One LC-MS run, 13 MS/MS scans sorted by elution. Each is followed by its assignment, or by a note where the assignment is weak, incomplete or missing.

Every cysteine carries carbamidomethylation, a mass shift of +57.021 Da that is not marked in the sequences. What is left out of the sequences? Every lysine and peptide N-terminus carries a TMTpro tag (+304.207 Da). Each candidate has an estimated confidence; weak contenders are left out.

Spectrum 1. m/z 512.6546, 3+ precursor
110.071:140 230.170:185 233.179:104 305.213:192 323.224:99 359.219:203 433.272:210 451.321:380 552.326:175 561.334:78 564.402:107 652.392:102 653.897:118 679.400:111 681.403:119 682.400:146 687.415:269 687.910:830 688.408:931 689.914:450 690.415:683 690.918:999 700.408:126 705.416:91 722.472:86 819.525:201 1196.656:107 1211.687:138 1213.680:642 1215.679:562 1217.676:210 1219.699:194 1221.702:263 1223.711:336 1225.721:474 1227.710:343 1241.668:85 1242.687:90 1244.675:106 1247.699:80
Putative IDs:
- QQRPGTIK | 90%
PTMs: only the fixed ones
Calculated monoisotopic mass: 1534.9441 Da
Mass error: -1.4 ppm
Matched intensity: 15%
Cleavages seen: 6 of 7
Peaks accounted for:
110.071 140 unknown
230.170 185 unknown
233.179 104 unknown
305.213 192 whole tag
323.224 99 unknown
359.219 203 b(3)++
433.272 210 b(1)
451.321 380 y(1)
552.326 175 unknown
561.334 78 b(2)
564.402 107 y(2)
652.392 102 unknown
653.897 118 unknown
679.400 111 unknown
681.403 119 unknown
682.400 146 unknown
687.415 269 unknown
687.910 830 unknown
688.408 931 unknown
689.914 450 unknown
690.415 683 unknown
690.918 999 unknown
700.408 126 b(3)-NH3
705.416 91 unknown
722.472 86 y(4)
819.525 201 y(5)
1196.656 107 unknown
1211.687 138 unknown
1213.680 642 unknown
1215.679 562 unknown
1217.676 210 unknown
1219.699 194 unknown
1221.702 263 unknown
1223.711 336 unknown
1225.721 474 unknown
1227.710 343 unknown
1241.668 85 unknown
1242.687 90 unknown
1244.675 106 unknown
1247.699 80 unknown

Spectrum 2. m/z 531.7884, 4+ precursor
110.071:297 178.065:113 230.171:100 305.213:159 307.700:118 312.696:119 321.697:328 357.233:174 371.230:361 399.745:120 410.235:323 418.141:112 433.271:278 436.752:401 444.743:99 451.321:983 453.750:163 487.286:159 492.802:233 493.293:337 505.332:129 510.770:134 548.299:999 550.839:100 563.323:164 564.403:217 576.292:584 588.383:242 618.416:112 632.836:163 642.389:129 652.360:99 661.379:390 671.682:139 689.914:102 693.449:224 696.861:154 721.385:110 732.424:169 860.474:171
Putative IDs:
- QDLAQLMNSSGSHK | 99%
PTMs: only the fixed ones
Calculated monoisotopic mass: 2123.1290 Da
Mass error: -2.1 ppm
Matched intensity: 56%
Cleavages seen: 11 of 13
Peaks accounted for:
110.071 297 imm H
178.065 113 unknown
230.171 100 unknown
305.213 159 whole tag
307.700 118 unknown
312.696 119 unknown
321.697 328 unknown
357.233 174 unknown
371.230 361 unknown
399.745 120 unknown
410.235 323 y(5)++
418.141 112 unknown
433.271 278 b(1)
436.752 401 unknown
444.743 99 y(6)-H2O++
451.321 983 y(1)
453.750 163 y(6)++
487.286 159 unknown
492.802 233 unknown
493.293 337 unknown
505.332 129 unknown
510.770 134 y(7)++
548.299 999 b(2)
550.839 100 unknown
563.323 164 unknown
564.403 217 unknown
576.292 584 y(8)++
588.383 242 y(2)
618.416 112 unknown
632.836 163 y(9)++
642.389 129 unknown
652.360 99 unknown
661.379 390 b(3)
671.682 139 unknown
689.914 102 unknown
693.449 224 unknown
696.861 154 y(10)++
721.385 110 unknown
732.424 169 b(4)
860.474 171 b(5)

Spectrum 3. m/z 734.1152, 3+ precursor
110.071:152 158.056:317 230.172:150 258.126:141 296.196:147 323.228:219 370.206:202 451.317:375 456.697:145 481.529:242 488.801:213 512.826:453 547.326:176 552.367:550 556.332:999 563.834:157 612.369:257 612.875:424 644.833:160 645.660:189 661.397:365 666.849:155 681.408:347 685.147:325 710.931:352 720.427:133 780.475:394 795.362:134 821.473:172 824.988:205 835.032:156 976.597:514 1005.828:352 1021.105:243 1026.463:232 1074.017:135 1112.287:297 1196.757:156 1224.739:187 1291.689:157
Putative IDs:
- KATDSLPVVETK | 99%
PTMs: only the fixed ones
Calculated monoisotopic mass: 2199.3296 Da
Mass error: -2.7 ppm
Matched intensity: 49%
Cleavages seen: 7 of 11
Peaks accounted for:
110.071 152 unknown
158.056 317 unknown
230.172 150 unknown
258.126 141 unknown
296.196 147 PVV internal
323.228 219 unknown
370.206 202 unknown
451.317 375 y(1)
456.697 145 unknown
481.529 242 unknown
488.801 213 y(6)++
512.826 453 unknown
547.326 176 b(5)-H2O++
552.367 550 y(2)
556.332 999 b(5)++
563.834 157 unknown
612.369 257 unknown
612.875 424 b(6)++
644.833 160 unknown
645.660 189 unknown
661.397 365 b(7)++
666.849 155 unknown
681.408 347 y(3)
685.147 325 unknown
710.931 352 b(8)++
720.427 133 unknown
780.475 394 y(4)
795.362 134 unknown
821.473 172 unknown
824.988 205 b(10)++
835.032 156 unknown
976.597 514 y(6)
1005.828 352 unknown
1021.105 243 unknown
1026.463 232 unknown
1074.017 135 unknown
1112.287 297 unknown
1196.757 156 unknown
1224.739 187 b(6)
1291.689 157 unknown

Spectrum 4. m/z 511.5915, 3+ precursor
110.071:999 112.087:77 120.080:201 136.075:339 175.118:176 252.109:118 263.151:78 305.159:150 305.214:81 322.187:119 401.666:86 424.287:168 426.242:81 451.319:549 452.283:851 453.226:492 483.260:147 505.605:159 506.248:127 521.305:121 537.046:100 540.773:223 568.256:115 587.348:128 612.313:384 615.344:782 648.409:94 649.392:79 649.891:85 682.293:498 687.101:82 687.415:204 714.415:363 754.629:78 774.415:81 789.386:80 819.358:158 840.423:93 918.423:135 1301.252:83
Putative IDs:
- FYVHNDMFR | 99%
PTMs: only the fixed ones
Calculated monoisotopic mass: 1531.7567 Da
Mass error: -2.6 ppm
Matched intensity: 72%
Cleavages seen: 8 of 8
Peaks accounted for:
110.071 999 imm H
112.087 77 imm R-NH3
120.080 201 imm F
136.075 339 imm Y
175.118 176 y(1)
252.109 118 HN internal
263.151 78 unknown
305.159 150 y(2)-NH3
305.214 81 whole tag
322.187 119 y(2)
401.666 86 y(6)-NH3++
424.287 168 a(1)
426.242 81 b(4)++
451.319 549 unknown
452.283 851 b(1)
453.226 492 y(3)
483.260 147 b(5)++
505.605 159 unknown
506.248 127 unknown
521.305 121 unknown
537.046 100 unknown
540.773 223 b(6)++
568.256 115 y(4)
587.348 128 a(2)
612.313 384 unknown
615.344 782 b(2)
648.409 94 unknown
649.392 79 unknown
649.891 85 unknown
682.293 498 y(5)
687.101 82 unknown
687.415 204 unknown
714.415 363 b(3)
754.629 78 unknown
774.415 81 unknown
789.386 80 unknown
819.358 158 y(6)
840.423 93 unknown
918.423 135 y(7)
1301.252 83 unknown

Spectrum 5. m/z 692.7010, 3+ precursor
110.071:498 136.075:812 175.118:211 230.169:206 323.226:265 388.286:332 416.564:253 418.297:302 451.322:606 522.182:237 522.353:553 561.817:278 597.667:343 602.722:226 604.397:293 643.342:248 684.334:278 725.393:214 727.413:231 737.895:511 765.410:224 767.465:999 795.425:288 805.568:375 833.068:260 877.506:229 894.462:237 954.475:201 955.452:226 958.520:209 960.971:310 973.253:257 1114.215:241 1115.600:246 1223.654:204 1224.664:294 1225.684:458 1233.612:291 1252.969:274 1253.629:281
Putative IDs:
- TSASTDSPWM[Oxidation]GLAK | 60%
Peaks accounted for:
110.071 498 unknown
136.075 812 unknown
175.118 211 unknown
230.169 206 unknown
323.226 265 unknown
388.286 332 unknown
416.564 253 unknown
418.297 302 unknown
451.322 606 y(1)
522.182 237 unknown
522.353 553 y(2)
561.817 278 y(7)++
597.667 343 unknown
602.722 226 unknown
604.397 293 unknown
643.342 248 unknown
684.334 278 unknown
725.393 214 unknown
727.413 231 unknown
737.895 511 unknown
765.410 224 unknown
767.465 999 unknown
795.425 288 unknown
805.568 375 unknown
833.068 260 unknown
877.506 229 unknown
894.462 237 unknown
954.475 201 b(7)
955.452 226 unknown
958.520 209 unknown
960.971 310 unknown
973.253 257 unknown
1114.215 241 unknown
1115.600 246 unknown
1223.654 204 unknown
1224.664 294 unknown
1225.684 458 unknown
1233.612 291 unknown
1252.969 274 unknown
1253.629 281 unknown

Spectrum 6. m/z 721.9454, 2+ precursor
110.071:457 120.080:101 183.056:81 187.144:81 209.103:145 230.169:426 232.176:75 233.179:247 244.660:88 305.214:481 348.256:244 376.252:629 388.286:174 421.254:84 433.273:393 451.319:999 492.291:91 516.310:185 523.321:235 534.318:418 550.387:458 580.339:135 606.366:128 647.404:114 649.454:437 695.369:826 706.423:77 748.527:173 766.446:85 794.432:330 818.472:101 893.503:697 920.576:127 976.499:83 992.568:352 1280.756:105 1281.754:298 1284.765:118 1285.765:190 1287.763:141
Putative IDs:
- AFGDVVVK | 99%
PTMs: only the fixed ones
Calculated monoisotopic mass: 1441.8790 Da
Mass error: -1.9 ppm
Matched intensity: 63%
Cleavages seen: 7 of 7
Peaks accounted for:
110.071 457 unknown
120.080 101 imm F
183.056 81 unknown
187.144 81 unknown
209.103 145 unknown
230.169 426 unknown
232.176 75 unknown
233.179 247 unknown
244.660 88 unknown
305.214 481 whole tag
348.256 244 a(1)
376.252 629 b(1)
388.286 174 unknown
421.254 84 unknown
433.273 393 unknown
451.319 999 y(1)
492.291 91 unknown
516.310 185 unknown
523.321 235 b(2)
534.318 418 y(7)++
550.387 458 y(2)
580.339 135 b(3)
606.366 128 unknown
647.404 114 unknown
649.454 437 y(3)
695.369 826 b(4)
706.423 77 unknown
748.527 173 y(4)
766.446 85 unknown
794.432 330 b(5)
818.472 101 unknown
893.503 697 b(6)
920.576 127 y(6)
976.499 83 unknown
992.568 352 b(7)
1280.756 105 unknown
1281.754 298 unknown
1284.765 118 unknown
1285.765 190 unknown
1287.763 141 unknown

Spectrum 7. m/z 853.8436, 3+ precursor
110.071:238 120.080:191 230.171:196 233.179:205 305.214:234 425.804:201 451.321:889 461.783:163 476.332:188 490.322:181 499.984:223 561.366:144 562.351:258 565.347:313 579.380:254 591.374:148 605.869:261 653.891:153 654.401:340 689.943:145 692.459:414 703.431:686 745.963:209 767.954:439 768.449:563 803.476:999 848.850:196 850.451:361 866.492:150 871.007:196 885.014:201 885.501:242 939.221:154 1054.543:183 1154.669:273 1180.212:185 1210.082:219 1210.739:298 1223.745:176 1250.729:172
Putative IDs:
- LKETEPVEAYVIQK | 99%
PTMs: only the fixed ones
Calculated monoisotopic mass: 2558.5141 Da
Mass error: -2.0 ppm
Matched intensity: 52%
Cleavages seen: 10 of 13
Peaks accounted for:
110.071 238 unknown
120.080 191 unknown
230.171 196 unknown
233.179 205 unknown
305.214 234 whole tag
425.804 201 b(2)++
451.321 889 y(1)
461.783 163 unknown
476.332 188 unknown
490.322 181 b(3)++
499.984 223 unknown
561.366 144 y(2)-H2O
562.351 258 y(2)-NH3
565.347 313 unknown
579.380 254 y(2)
591.374 148 unknown
605.869 261 unknown
653.891 153 b(6)++
654.401 340 unknown
689.943 145 unknown
692.459 414 y(3)
703.431 686 b(7)++
745.963 209 unknown
767.954 439 b(8)++
768.449 563 b(8)++ M+1
803.476 999 b(9)++
848.850 196 unknown
850.451 361 unknown
866.492 150 unknown
871.007 196 unknown
885.014 201 b(10)++
885.501 242 unknown
939.221 154 unknown
1054.543 183 unknown
1154.669 273 y(7)
1180.212 185 unknown
1210.082 219 unknown
1210.739 298 unknown
1223.745 176 unknown
1250.729 172 unknown

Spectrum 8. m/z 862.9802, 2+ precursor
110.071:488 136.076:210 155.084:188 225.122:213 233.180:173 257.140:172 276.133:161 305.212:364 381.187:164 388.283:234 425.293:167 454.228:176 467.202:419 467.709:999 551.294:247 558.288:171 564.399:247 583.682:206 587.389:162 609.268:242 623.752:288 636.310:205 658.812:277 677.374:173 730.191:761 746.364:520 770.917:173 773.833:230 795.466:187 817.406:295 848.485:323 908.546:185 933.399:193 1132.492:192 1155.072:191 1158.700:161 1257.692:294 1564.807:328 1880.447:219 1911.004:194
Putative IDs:
- YYDAIACLK | 99%
PTMs: only the fixed ones
Calculated monoisotopic mass: 1723.9464 Da
Mass error: -0.3 ppm
Matched intensity: 21%
Cleavages seen: 5 of 8
Peaks accounted for:
110.071 488 unknown
136.076 210 imm Y
155.084 188 unknown
225.122 213 unknown
233.180 173 unknown
257.140 172 unknown
276.133 161 unknown
305.212 364 whole tag
381.187 164 unknown
388.283 234 unknown
425.293 167 unknown
454.228 176 unknown
467.202 419 unknown
467.709 999 unknown
551.294 247 unknown
558.288 171 unknown
564.399 247 y(2)
583.682 206 unknown
587.389 162 unknown
609.268 242 unknown
623.752 288 unknown
636.310 205 unknown
658.812 277 unknown
677.374 173 unknown
730.191 761 unknown
746.364 520 b(3)
770.917 173 unknown
773.833 230 unknown
795.466 187 y(4)
817.406 295 b(4)
848.485 323 unknown
908.546 185 y(5)
933.399 193 unknown
1132.492 192 unknown
1155.072 191 unknown
1158.700 161 unknown
1257.692 294 y(8)
1564.807 328 unknown
1880.447 219 unknown
1911.004 194 unknown

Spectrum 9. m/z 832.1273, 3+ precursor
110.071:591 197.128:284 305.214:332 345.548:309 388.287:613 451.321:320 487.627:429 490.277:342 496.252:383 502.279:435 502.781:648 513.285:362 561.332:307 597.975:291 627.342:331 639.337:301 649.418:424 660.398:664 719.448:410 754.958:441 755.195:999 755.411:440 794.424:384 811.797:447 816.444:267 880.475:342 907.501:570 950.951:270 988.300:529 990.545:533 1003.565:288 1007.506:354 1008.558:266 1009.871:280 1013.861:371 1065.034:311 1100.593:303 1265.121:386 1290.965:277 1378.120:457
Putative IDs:
- SSSDLITLPATTPPCPTK | 90%
PTMs: only the fixed ones
Calculated monoisotopic mass: 2493.3646 Da
Mass error: -1.8 ppm
Matched intensity: 22%
Cleavages seen: 6 of 17
Peaks accounted for:
110.071 591 unknown
197.128 284 unknown
305.214 332 whole tag
345.548 309 unknown
388.287 613 unknown
451.321 320 y(1)
487.627 429 unknown
490.277 342 unknown
496.252 383 unknown
502.279 435 y(6)++
502.781 648 unknown
513.285 362 unknown
561.332 307 unknown
597.975 291 unknown
627.342 331 unknown
639.337 301 unknown
649.418 424 y(3)
660.398 664 unknown
719.448 410 unknown
754.958 441 unknown
755.195 999 unknown
755.411 440 unknown
794.424 384 b(5)
811.797 447 unknown
816.444 267 unknown
880.475 342 unknown
907.501 570 b(6)
950.951 270 unknown
988.300 529 unknown
990.545 533 b(7)-H2O
1003.565 288 y(6)
1007.506 354 unknown
1008.558 266 b(7)
1009.871 280 unknown
1013.861 371 unknown
1065.034 311 unknown
1100.593 303 unknown
1265.121 386 unknown
1290.965 277 unknown
1378.120 457 unknown

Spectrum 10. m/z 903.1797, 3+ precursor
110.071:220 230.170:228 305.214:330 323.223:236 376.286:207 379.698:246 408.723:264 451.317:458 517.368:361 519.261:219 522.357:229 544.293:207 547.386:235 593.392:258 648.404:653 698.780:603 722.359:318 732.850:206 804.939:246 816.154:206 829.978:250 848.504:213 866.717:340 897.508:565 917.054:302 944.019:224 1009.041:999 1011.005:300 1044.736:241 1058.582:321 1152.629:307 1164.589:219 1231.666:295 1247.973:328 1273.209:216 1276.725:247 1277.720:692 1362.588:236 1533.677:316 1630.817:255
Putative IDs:
- VIMIVTDGRPQDSVAEVAAK | 90%
PTMs: only the fixed ones
Calculated monoisotopic mass: 2706.5235 Da
Mass error: -2.3 ppm
Matched intensity: 28%
Cleavages seen: 7 of 19
Peaks accounted for:
110.071 220 unknown
230.170 228 unknown
305.214 330 whole tag
323.223 236 unknown
376.286 207 a(1)
379.698 246 unknown
408.723 264 unknown
451.317 458 y(1)
517.368 361 b(2)
519.261 219 unknown
522.357 229 y(2)
544.293 207 unknown
547.386 235 unknown
593.392 258 y(3)
648.404 653 b(3)
698.780 603 unknown
722.359 318 unknown
732.850 206 unknown
804.939 246 unknown
816.154 206 unknown
829.978 250 unknown
848.504 213 unknown
866.717 340 unknown
897.508 565 parent-NH3+++
917.054 302 unknown
944.019 224 b(15)++
1009.041 999 unknown
1011.005 300 unknown
1044.736 241 unknown
1058.582 321 unknown
1152.629 307 y(19)++
1164.589 219 unknown
1231.666 295 unknown
1247.973 328 unknown
1273.209 216 unknown
1276.725 247 unknown
1277.720 692 unknown
1362.588 236 unknown
1533.677 316 unknown
1630.817 255 unknown

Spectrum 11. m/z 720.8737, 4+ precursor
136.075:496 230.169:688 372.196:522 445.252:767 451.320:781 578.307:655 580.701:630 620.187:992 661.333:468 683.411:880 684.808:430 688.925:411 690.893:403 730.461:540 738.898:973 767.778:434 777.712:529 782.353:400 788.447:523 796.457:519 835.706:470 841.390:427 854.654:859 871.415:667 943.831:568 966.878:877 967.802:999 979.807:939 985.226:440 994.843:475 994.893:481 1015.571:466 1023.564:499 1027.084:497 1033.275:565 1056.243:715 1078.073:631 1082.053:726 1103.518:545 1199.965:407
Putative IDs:
- GESPLTDCYGPFSGQLIATMK | 60%
Peaks accounted for:
136.075 496 imm Y
230.169 688 unknown
372.196 522 unknown
445.252 767 unknown
451.320 781 y(1)
578.307 655 b(3)
580.701 630 unknown
620.187 992 unknown
661.333 468 unknown
683.411 880 y(3)
684.808 430 unknown
688.925 411 unknown
690.893 403 unknown
730.461 540 unknown
738.898 973 unknown
767.778 434 unknown
777.712 529 unknown
782.353 400 unknown
788.447 523 b(5)
796.457 519 unknown
835.706 470 unknown
841.390 427 unknown
854.654 859 unknown
871.415 667 unknown
943.831 568 unknown
966.878 877 unknown
967.802 999 unknown
979.807 939 unknown
985.226 440 unknown
994.843 475 unknown
994.893 481 unknown
1015.571 466 unknown
1023.564 499 unknown
1027.084 497 unknown
1033.275 565 unknown
1056.243 715 unknown
1078.073 631 unknown
1082.053 726 unknown
1103.518 545 unknown
1199.965 407 unknown

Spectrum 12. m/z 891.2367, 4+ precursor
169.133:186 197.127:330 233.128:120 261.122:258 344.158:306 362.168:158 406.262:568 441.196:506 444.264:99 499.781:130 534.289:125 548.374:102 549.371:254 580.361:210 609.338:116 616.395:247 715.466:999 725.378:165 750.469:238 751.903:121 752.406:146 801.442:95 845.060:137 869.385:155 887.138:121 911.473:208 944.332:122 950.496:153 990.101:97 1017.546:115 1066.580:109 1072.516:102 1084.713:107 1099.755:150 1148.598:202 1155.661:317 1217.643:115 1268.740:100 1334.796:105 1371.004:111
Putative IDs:
- TPIVPVEDLPYTLSMVATIDSQHGIEK | 90%
PTMs: only the fixed ones
Calculated monoisotopic mass: 3560.9297 Da
Mass error: -3.4 ppm
Matched intensity: 67%
Cleavages seen: 12 of 26
Peaks accounted for:
169.133 186 VP-CO internal
197.127 330 VP internal
233.128 120 PY-CO internal
261.122 258 PY internal
344.158 306 PYT-H2O internal
362.168 158 PYT internal
406.262 568 b(1)
441.196 506 PVED internal
444.264 99 y(5)++
499.781 130 y(6)-NH3++
534.289 125 unknown
548.374 102 unknown
549.371 254 unknown
580.361 210 y(2)
609.338 116 unknown
616.395 247 b(3)
715.466 999 b(4)
725.378 165 unknown
750.469 238 y(4)
751.903 121 y(11)++
752.406 146 y(11)++ M+1
801.442 95 y(12)++
845.060 137 unknown
869.385 155 unknown
887.138 121 unknown
911.473 208 unknown
944.332 122 unknown
950.496 153 unknown
990.101 97 unknown
1017.546 115 y(16)++
1066.580 109 unknown
1072.516 102 unknown
1084.713 107 unknown
1099.755 150 unknown
1148.598 202 unknown
1155.661 317 b(8)
1217.643 115 y(8)
1268.740 100 b(9)
1334.796 105 unknown
1371.004 111 unknown

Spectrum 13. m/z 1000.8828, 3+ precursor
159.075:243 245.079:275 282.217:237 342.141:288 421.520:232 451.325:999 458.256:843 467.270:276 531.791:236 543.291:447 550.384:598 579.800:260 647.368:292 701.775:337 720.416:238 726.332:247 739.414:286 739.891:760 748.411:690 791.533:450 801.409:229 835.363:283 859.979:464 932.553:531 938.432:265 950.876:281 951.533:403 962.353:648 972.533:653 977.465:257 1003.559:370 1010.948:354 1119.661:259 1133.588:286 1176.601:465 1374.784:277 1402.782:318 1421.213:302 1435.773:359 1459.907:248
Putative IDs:
- DLNTLAEDLLSSGTFNVDQIVK | 90%
PTMs: only the fixed ones
Calculated monoisotopic mass: 2999.6312 Da
Mass error: -1.6 ppm
Matched intensity: 33%
Cleavages seen: 9 of 21
Peaks accounted for:
159.075 243 unknown
245.079 275 unknown
282.217 237 unknown
342.141 288 unknown
421.520 232 unknown
451.325 999 y(1)
458.256 843 unknown
467.270 276 unknown
531.791 236 unknown
543.291 447 unknown
550.384 598 y(2)
579.800 260 unknown
647.368 292 b(3)
701.775 337 unknown
720.416 238 a(4)
726.332 247 unknown
739.414 286 unknown
739.891 760 unknown
748.411 690 b(4)
791.533 450 y(4)
801.409 229 unknown
835.363 283 unknown
859.979 464 unknown
932.553 531 b(6)
938.432 265 unknown
950.876 281 unknown
951.533 403 unknown
962.353 648 unknown
972.533 653 unknown
977.465 257 unknown
1003.559 370 unknown
1010.948 354 unknown
1119.661 259 y(7)
1133.588 286 unknown
1176.601 465 b(8)
1374.784 277 a(10)
1402.782 318 b(10)
1421.213 302 unknown
1435.773 359 unknown
1459.907 248 unknown

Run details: The sample was obtained from Homo sapiens. Conditions of this sample: run type: fraction series; material: spinal cord tissue; extract: high-pH reversed-phase peptide fraction; fraction: 05. Enzymatic digestion was performed using trypsin. Spectra from Orbitrap Astral, fragmentation method HCD.